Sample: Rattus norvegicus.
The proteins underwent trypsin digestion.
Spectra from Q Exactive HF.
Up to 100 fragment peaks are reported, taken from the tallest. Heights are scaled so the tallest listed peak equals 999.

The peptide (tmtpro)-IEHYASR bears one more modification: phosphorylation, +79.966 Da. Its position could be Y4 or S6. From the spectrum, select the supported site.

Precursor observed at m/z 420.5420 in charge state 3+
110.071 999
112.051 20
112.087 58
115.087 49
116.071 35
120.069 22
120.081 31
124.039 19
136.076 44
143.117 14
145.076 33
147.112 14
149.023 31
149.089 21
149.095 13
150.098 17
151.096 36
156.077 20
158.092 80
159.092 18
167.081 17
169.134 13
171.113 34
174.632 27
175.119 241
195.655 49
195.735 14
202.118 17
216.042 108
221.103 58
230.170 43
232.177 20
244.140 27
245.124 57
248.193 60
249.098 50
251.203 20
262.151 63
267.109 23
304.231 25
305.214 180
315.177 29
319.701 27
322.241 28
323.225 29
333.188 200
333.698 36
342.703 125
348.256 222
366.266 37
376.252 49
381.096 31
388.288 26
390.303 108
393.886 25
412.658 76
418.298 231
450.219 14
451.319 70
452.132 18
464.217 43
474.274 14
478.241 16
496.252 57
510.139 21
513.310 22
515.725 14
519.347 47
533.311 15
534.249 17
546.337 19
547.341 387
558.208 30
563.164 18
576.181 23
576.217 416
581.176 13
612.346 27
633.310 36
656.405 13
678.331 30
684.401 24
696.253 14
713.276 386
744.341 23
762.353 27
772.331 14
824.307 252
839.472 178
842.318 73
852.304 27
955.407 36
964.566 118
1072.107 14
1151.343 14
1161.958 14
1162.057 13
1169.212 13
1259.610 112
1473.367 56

Result: site Y4, (tmtpro)-IEHY(ph)ASR. On the basis of y2+ at 262.151, y3+ at 333.188 and b4++ at 464.217, the site that fits is Y4, not S6.

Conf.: very high, 99%
Labelled peaks:
y1+ 175.12
y2+ 262.15
y3+ 333.19
y4+ 576.22
y5+ 713.28
y6+ 842.32
b1+ 418.30
b2+ 547.34
b3+ 684.40
b3++ 342.70
b4++ 464.22
y1-NH3+ 158.09
y2-H2O+ 244.14
y2-NH3+ 245.12
y3-H2O+ 315.18
y4-H2O+ 558.21
y5-NH3+ 696.25
y6-H2O+ 824.31
y6-H2O++ 412.66
b3-H2O++ 333.70
b6-H2O++ 534.25
a1+ 390.30
a2+ 519.35
a3+ 656.41
parent+ 1259.61
int EH-H2O 249.10
int EH 267.11
int HY(ph) 381.10
int HY(ph)A 452.13
int EHY(ph) 510.14
int EHY(ph)A 581.18
Imm-H 110.07
Imm-R-NH3 112.09
Imm-Y 136.08
Imm-Y(ph) 216.04
intact tag 305.21